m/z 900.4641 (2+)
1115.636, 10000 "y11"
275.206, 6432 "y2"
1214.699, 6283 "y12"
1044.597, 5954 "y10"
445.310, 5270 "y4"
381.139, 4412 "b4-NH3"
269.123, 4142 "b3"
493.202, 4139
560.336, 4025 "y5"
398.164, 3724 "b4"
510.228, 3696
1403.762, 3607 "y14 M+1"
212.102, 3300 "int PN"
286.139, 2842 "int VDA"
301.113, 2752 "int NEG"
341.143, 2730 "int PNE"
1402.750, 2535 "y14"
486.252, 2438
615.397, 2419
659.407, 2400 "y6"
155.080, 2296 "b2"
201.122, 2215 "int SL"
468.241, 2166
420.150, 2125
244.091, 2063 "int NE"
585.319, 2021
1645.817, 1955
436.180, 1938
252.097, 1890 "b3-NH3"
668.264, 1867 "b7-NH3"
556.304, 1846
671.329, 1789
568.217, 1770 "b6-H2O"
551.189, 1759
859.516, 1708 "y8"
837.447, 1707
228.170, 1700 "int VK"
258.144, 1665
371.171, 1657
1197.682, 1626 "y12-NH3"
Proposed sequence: GPNEGMVAGQSLVDAVKK (almost certain)
PTMs: none
Molecular formula: C76H130N22O26S
Calculated monoisotopic mass: 1798.9247 Da
Precursor mass error: -6.2 ppm
Share of listed intensity explained: 72%
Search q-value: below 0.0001
Source protein: Beta-N-acetylglucosaminidase-like protein Glycoside hydrolase family 20 (Fjoh_4556, A5FB64)
Measured neutral mass: 1798.914 Da
Order not shown by the fragments: G1-P2, G5-M6, G9-Q10, S11-L12, A15-V16

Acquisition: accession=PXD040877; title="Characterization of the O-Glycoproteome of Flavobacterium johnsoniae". Species of origin: Flavobacterium johnsoniae UW101. Peptides were generated by digestion with trypsin. Spectrometer: Orbitrap Fusion Lumos.